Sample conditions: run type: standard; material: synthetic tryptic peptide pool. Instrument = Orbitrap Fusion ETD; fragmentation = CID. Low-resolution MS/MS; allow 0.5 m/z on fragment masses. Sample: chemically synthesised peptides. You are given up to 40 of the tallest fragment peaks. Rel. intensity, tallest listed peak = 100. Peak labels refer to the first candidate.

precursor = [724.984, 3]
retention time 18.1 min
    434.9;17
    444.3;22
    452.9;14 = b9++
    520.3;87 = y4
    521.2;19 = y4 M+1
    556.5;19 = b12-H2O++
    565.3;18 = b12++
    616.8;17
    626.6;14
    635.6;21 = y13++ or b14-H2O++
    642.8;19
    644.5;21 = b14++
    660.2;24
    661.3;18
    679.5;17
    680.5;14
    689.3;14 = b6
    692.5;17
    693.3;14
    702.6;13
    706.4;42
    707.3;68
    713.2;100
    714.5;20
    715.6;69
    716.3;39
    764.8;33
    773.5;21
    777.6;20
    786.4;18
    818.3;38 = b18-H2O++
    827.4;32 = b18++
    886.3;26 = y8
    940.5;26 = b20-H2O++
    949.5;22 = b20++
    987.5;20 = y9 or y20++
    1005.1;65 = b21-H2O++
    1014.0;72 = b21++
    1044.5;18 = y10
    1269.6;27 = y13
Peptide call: QASQHHGASPGAGTSAGC[Trioxidation]PFEK (speculative)
Measured neutral mass: 2171.930 Da